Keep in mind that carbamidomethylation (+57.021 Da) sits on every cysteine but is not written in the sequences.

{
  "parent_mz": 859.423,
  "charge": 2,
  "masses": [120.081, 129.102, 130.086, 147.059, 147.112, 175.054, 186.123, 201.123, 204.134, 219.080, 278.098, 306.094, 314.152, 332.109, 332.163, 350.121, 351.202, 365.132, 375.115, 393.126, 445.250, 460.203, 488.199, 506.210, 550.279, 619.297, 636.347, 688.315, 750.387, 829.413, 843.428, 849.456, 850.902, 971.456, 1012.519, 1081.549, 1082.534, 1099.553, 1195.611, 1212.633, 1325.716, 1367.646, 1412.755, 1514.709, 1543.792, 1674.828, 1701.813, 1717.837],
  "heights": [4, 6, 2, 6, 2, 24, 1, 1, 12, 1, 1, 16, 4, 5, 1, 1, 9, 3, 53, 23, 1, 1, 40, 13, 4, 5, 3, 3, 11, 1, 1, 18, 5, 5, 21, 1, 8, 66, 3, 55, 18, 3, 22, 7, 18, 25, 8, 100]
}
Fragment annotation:
F immonium 120.081
y1-18 129.102
y1-17 130.086
a1 147.059
y1 147.112
b1 175.054
y2-18 186.123
int. SL 201.123
y2 204.134
int. MS 219.080
a2 278.098
b2 306.094
int. MSL-18 314.152
int. MSL 332.163
y3 351.202
a3 365.132
b3-18 375.115
b3 393.126
int. MSLL 445.250
b4-18 488.199
b4 506.210
y9(2+) 550.279
b5 619.297
y5 636.347
b6-18 688.315
y6 750.387
y7 849.456
prec-17(2+) 850.902
y8 1012.519
y9-18 1081.549
y9-17 1082.534
y9 1099.553
y10-17 1195.611
y10 1212.633
y11 1325.716
b11 1367.646
y12 1412.755
b12 1514.709
y13 1543.792
prec 1717.837
Peptide call: (carb)-MMSLLSYVNREFGK
Conf.: 90%
Close rivals: none in contention
PTMs: carbamylation on the N-terminus
Formula: C75H120N20O22S2
Bond coverage: 12 of 13
Precursor neutral mass: 1716.831 Da
Residues whose order the peaks leave open: R10-E11

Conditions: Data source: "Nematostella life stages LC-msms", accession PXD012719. This one is from Nematostella vectensis. Protease used: trypsin. Mass spectrometer: Q Exactive. Processing: isotope clusters collapsed and converted to charge 1; other peaks left as measured.